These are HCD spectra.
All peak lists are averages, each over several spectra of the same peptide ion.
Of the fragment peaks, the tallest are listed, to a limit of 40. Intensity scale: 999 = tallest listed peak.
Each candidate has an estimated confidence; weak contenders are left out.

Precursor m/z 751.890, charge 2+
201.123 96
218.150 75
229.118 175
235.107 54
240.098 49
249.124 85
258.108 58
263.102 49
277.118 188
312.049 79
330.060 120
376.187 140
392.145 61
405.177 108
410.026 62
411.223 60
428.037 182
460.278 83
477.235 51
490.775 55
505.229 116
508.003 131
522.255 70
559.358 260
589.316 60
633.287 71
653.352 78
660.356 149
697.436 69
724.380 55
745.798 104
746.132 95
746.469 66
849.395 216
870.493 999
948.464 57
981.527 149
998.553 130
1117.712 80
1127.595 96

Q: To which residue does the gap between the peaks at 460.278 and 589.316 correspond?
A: The interval measures 129.038 and matches glutamate (E), residue mass 129.043.

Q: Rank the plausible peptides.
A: LDFEQPIAELEAK (99%)

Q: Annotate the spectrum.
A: {"218.150": "y2 +AK", "460.278": "y4 +LE", "589.316": "y5 +E", "660.356": "y6 +A", "870.493": "y8 +PI", "998.553": "y9 +Q", "1127.595": "y10 +E", "229.118": "b2 +LD", "376.187": "b3 +F", "505.229": "b4 +E", "633.287": "b5 +Q", "981.527": "y9-NH3", "490.775": "y9-H2O²⁺", "201.123": "a2", "477.235": "a4", "235.107": "internal DF-CO", "240.098": "internal EQ-H2O", "249.124": "internal FE-CO", "258.108": "internal EQ", "263.102": "internal DF", "277.118": "internal FE", "392.145": "internal DFE", "405.177": "internal FEQ", "411.223": "internal PIAE", "653.352": "internal PIAELE"}

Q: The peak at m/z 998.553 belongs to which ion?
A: What appears at m/z 998.553 is y9, namely the last 9 residues (QPIAELEAK), charge 1+.

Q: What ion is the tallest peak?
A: The signal at m/z 870.493 is annotated y8: the last 8 residues (PIAELEAK), charge 1+.

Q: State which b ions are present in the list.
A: b2, b3, b4 and b5.